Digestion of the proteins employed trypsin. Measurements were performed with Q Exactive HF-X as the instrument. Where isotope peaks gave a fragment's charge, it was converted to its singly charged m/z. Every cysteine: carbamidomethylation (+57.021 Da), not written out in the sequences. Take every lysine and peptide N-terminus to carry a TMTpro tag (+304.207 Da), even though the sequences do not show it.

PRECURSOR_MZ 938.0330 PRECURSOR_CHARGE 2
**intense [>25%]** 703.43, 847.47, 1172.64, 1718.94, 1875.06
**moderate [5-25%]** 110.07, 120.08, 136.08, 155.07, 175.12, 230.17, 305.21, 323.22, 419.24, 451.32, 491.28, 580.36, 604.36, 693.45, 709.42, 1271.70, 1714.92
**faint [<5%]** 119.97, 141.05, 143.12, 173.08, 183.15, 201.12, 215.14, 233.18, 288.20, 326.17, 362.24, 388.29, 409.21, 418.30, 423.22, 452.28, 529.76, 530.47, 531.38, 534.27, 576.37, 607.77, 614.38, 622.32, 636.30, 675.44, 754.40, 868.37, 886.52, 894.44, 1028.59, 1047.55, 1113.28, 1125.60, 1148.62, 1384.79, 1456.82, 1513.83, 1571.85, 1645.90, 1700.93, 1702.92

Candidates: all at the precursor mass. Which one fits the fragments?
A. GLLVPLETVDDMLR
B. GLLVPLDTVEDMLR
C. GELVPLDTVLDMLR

Selected: C, GELVPLDTVLDMLR.

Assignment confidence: 0.99
Assigned peaks: 175.12 = y1, 288.20 = y2, 305.21 = tag ion, 326.17 = internal-PLD, 362.24 = b1, 419.24 = y3, 491.28 = b2, 534.27 = y4, 576.37 = a3, 604.36 = b3, 675.44 = a4, 703.43 = b4, 847.47 = y7, 1028.59 = b7, 1172.64 = y10, 1271.70 = y11, 1384.79 = y12, 1456.82 = b11, 1513.83 = y13, 1875.06 = precursor